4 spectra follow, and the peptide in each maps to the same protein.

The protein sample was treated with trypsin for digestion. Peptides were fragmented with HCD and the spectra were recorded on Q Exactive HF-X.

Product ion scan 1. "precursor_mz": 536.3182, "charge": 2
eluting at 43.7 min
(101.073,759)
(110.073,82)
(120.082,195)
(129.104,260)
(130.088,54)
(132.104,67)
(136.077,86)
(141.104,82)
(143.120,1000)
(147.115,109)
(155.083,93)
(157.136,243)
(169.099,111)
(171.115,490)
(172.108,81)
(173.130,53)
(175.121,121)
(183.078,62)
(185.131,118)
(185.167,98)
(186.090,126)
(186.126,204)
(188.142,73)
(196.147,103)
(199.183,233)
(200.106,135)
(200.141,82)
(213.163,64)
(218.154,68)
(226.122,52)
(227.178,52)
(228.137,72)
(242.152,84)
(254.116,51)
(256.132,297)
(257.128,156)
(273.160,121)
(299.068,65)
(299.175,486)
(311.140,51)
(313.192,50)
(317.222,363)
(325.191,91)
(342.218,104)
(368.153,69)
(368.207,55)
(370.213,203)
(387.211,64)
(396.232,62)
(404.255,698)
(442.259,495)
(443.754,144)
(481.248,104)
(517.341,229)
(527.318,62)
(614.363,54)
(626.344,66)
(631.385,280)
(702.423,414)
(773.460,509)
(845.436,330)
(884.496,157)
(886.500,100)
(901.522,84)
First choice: GLQAANISK[Carbamidomethyl]L (90%)
Peak labels:
(101.073,759) Imm-Q
(110.073,82) ?
(120.082,195) ?
(129.104,260) ?
(130.088,54) ?
(132.104,67) y1
(136.077,86) ?
(141.104,82) ?
(143.120,1000) a2
(147.115,109) ?
(155.083,93) ?
(157.136,243) ?
(169.099,111) ?
(171.115,490) b2
(172.108,81) int QA-CO
(173.130,53) ?
(175.121,121) ?
(183.078,62) ?
(185.131,118) ?
(185.167,98) ?
(186.090,126) int AN
(186.126,204) ?
(188.142,73) ?
(196.147,103) ?
(199.183,233) ?
(200.106,135) int QA
(200.141,82) int NI-CO
(213.163,64) ?
(218.154,68) ?
(226.122,52) ?
(227.178,52) ?
(228.137,72) int NI
(242.152,84) int LQ
(254.116,51) ?
(256.132,297) ?
(257.128,156) int AAN
(273.160,121) int SK[Carbamidomethyl]
(299.068,65) ?
(299.175,486) b3
(311.140,51) ?
(313.192,50) int LQA
(317.222,363) y2
(325.191,91) ?
(342.218,104) a4
(368.153,69) ?
(368.207,55) ?
(370.213,203) b4
(387.211,64) ?
(396.232,62) ?
(404.255,698) y3
(442.259,495) y8-H2O 2+
(443.754,144) ?
(481.248,104) ?
(517.341,229) y4
(527.318,62) prec-H2O 2+
(614.363,54) y5-NH3
(626.344,66) ?
(631.385,280) y5
(702.423,414) y6
(773.460,509) y7
(845.436,330) ?
(884.496,157) y8-NH3
(886.500,100) ?
(901.522,84) y8

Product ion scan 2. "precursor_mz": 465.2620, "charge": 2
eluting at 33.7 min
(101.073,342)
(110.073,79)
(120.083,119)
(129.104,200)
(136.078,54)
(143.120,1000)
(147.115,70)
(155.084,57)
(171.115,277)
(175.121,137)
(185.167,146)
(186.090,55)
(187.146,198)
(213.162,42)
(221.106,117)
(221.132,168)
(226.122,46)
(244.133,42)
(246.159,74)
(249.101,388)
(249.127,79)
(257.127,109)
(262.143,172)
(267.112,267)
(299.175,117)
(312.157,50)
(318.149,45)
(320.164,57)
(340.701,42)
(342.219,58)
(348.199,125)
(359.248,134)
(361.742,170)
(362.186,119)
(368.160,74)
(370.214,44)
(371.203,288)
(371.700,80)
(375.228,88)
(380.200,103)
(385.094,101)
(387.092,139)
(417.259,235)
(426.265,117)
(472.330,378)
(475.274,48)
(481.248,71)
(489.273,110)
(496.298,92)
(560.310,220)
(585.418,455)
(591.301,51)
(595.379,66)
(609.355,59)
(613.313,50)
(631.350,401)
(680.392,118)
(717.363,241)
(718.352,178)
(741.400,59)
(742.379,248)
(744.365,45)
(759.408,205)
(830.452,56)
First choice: GLQAANIS[Formyl]K (90%)
Peak labels:
(101.073,342) Imm-Q
(110.073,79) ?
(120.083,119) ?
(129.104,200) y1-H2O
(136.078,54) ?
(143.120,1000) a2
(147.115,70) y1
(155.084,57) ?
(171.115,277) b2
(175.121,137) ?
(185.167,146) ?
(186.090,55) ?
(187.146,198) ?
(213.162,42) ?
(221.106,117) ?
(221.132,168) ?
(226.122,46) ?
(244.133,42) y2-H2O
(246.159,74) ?
(249.101,388) ?
(249.127,79) ?
(257.127,109) int AAN
(262.143,172) y2
(267.112,267) ?
(299.175,117) b3
(312.157,50) ?
(318.149,45) ?
(320.164,57) ?
(340.701,42) ?
(342.219,58) a4
(348.199,125) ?
(359.248,134) ?
(361.742,170) ?
(362.186,119) ?
(368.160,74) ?
(370.214,44) b4
(371.203,288) y7-H2O 2+
(371.700,80) ?
(375.228,88) y3
(380.200,103) ?
(385.094,101) ?
(387.092,139) ?
(417.259,235) ?
(426.265,117) ?
(472.330,378) ?
(475.274,48) ?
(481.248,71) ?
(489.273,110) y4
(496.298,92) ?
(560.310,220) y5
(585.418,455) ?
(591.301,51) ?
(595.379,66) ?
(609.355,59) ?
(613.313,50) ?
(631.350,401) y6
(680.392,118) ?
(717.363,241) ?
(718.352,178) ?
(741.400,59) y7-H2O
(742.379,248) y7-NH3
(744.365,45) ?
(759.408,205) y7
(830.452,56) ?

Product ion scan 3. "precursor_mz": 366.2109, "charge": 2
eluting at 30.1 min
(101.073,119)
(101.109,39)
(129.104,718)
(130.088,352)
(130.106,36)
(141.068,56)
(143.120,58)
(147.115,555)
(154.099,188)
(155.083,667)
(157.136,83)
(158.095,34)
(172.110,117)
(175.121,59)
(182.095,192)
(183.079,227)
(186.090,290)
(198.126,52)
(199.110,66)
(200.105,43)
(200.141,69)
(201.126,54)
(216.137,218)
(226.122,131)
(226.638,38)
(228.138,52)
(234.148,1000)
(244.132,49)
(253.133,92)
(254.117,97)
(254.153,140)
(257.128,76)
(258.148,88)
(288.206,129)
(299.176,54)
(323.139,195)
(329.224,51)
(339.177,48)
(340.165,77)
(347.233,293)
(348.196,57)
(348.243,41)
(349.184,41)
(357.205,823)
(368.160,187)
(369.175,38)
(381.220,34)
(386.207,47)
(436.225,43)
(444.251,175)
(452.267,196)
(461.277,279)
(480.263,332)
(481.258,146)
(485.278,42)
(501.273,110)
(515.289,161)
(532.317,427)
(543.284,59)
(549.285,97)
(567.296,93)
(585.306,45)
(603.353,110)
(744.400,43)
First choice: QAANISK (99%)
Peak labels:
(101.073,119) a1
(101.109,39) Imm-K
(129.104,718) y1-H2O
(130.088,352) y1-NH3
(130.106,36) y1-H2O 13C
(141.068,56) ?
(143.120,58) ?
(147.115,555) y1
(154.099,188) ?
(155.083,667) ?
(157.136,83) ?
(158.095,34) int AN-CO
(172.110,117) a2
(175.121,59) ?
(182.095,192) b2-H2O
(183.079,227) b2-NH3
(186.090,290) int AN
(198.126,52) ?
(199.110,66) ?
(200.105,43) b2
(200.141,69) int NI-CO
(201.126,54) int IS
(216.137,218) y2-H2O
(226.122,131) ?
(226.638,38) ?
(228.138,52) int NI
(234.148,1000) y2
(244.132,49) ?
(253.133,92) b3-H2O
(254.117,97) b3-NH3
(254.153,140) ?
(257.128,76) int AAN
(258.148,88) y5-NH3 2+
(288.206,129) ?
(299.176,54) int ANI
(323.139,195) ?
(329.224,51) y3-H2O
(339.177,48) ?
(340.165,77) ?
(347.233,293) y3
(348.196,57) ?
(348.243,41) ?
(349.184,41) ?
(357.205,823) prec-H2O 2+
(368.160,187) b4-NH3
(369.175,38) ?
(381.220,34) ?
(386.207,47) int ANIS
(436.225,43) ?
(444.251,175) y4-NH3
(452.267,196) ?
(461.277,279) y4
(480.263,332) b5-H2O
(481.258,146) ?
(485.278,42) ?
(501.273,110) ?
(515.289,161) y5-NH3
(532.317,427) y5
(543.284,59) ?
(549.285,97) ?
(567.296,93) b6-H2O
(585.306,45) b6
(603.353,110) y6
(744.400,43) ?

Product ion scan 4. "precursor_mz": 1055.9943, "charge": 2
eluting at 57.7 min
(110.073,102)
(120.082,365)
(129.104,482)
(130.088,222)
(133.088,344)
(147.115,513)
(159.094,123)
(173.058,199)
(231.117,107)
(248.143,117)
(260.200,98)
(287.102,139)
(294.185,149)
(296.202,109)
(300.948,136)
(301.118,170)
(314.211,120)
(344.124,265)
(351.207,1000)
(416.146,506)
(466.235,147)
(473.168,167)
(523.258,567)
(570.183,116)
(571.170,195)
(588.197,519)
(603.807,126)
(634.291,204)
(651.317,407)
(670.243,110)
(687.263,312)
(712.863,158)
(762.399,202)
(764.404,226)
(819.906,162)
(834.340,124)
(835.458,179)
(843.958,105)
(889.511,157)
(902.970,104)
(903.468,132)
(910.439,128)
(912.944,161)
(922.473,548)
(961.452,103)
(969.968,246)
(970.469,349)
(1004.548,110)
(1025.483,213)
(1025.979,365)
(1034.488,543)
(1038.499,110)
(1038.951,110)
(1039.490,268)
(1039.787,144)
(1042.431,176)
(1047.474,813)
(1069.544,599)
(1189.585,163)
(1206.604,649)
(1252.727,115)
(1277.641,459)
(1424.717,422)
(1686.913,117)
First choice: [Carbamyl]-ENGEDVFAHFSAIQGDGFK (90%)
Peak labels:
(110.073,102) Imm-H
(120.082,365) Imm-F
(129.104,482) y1-H2O
(130.088,222) y1-NH3
(133.088,344) ?
(147.115,513) y1
(159.094,123) ?
(173.058,199) b1
(231.117,107) ?
(248.143,117) ?
(260.200,98) ?
(287.102,139) b2
(294.185,149) y2
(296.202,109) ?
(300.948,136) ?
(301.118,170) int NGE
(314.211,120) ?
(344.124,265) b3
(351.207,1000) y3
(416.146,506) int NGED
(466.235,147) y4
(473.168,167) b4
(523.258,567) y5
(570.183,116) b5-H2O
(571.170,195) b5-NH3
(588.197,519) b5
(603.807,126) y11 2+
(634.291,204) y6-NH3
(651.317,407) y6
(670.243,110) b6-NH3
(687.263,312) b6
(712.863,158) y13 2+
(762.399,202) y14 2+
(764.404,226) y7
(819.906,162) y15 2+
(834.340,124) b7
(835.458,179) ?
(843.958,105) ?
(889.511,157) ?
(902.970,104) ?
(903.468,132) ?
(910.439,128) ?
(912.944,161) y17 2+
(922.473,548) y9
(961.452,103) y18-NH3 2+
(969.968,246) y18 2+
(970.469,349) y18 2+ 13C
(1004.548,110) ?
(1025.483,213) ?
(1025.979,365) ?
(1034.488,543) ?
(1038.499,110) ?
(1038.951,110) ?
(1039.490,268) ?
(1039.787,144) ?
(1042.431,176) b9
(1047.474,813) prec-NH3 2+
(1069.544,599) y10
(1189.585,163) y11-NH3
(1206.604,649) y11
(1252.727,115) ?
(1277.641,459) y12
(1424.717,422) y13
(1686.913,117) ?

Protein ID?
Cold-shock protein (KII88_07250, A0AB35G037, Leuconostoc gelidum).

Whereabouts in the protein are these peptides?
ENGEDVFAHFSAIQGDGFK (21-39), GLQAANISK (57-65), GLQAANISKL (57-66), QAANISK (59-65).

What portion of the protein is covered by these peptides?
The covered part amounts to 29 of 66 residues (44%).